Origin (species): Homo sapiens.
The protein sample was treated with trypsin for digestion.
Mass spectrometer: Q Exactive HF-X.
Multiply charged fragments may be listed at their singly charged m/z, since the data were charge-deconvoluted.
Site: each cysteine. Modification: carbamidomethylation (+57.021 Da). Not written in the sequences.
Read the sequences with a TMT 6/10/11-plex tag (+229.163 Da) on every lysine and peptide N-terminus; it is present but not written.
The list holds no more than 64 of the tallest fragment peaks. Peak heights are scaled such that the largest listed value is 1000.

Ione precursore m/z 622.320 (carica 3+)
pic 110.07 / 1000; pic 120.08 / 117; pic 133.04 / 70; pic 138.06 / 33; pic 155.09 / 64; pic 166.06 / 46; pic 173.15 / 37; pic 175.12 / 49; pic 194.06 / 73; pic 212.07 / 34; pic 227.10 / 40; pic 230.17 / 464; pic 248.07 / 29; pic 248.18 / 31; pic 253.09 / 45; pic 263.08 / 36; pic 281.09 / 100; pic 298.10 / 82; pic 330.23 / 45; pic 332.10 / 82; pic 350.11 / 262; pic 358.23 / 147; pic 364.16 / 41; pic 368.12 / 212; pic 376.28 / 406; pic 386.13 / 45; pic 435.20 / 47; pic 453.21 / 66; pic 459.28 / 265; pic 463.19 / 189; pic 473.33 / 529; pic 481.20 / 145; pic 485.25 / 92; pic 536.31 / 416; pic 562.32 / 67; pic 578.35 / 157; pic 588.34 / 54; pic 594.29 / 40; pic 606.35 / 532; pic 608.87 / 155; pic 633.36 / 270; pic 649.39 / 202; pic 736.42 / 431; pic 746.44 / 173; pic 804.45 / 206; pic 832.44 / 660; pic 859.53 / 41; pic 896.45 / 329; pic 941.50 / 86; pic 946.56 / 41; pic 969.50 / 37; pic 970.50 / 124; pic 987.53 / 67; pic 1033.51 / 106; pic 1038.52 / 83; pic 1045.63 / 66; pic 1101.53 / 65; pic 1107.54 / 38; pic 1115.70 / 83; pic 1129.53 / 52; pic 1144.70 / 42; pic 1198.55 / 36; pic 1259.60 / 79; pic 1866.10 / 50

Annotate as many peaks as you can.
376.28: y1 +K
536.31: y2 +C
649.39: y3 +L
736.42: y4 +S
896.45: y5 +C
1033.51: y6 +H
1259.60: y8 +PE
358.23: b1 +Q
459.28: b2 +T
606.35: b3 +F
832.44: b5 +PE
969.50: b6 +H
485.25: b6++
1129.53: b7 +C
588.34: b3-H2O
1198.55: b8-H2O
330.23: a1
578.35: a3
804.45: a5
941.50: a6
1101.53: a7
227.10: internal-PE
248.07: internal-CS
298.10: internal-HC
364.16: internal-PEH
110.07: imm(H)
120.08: imm(F)
133.04: imm(C(cam))
230.17: tag ion

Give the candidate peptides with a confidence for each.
{"QTFPEHCSLCK": 0.99}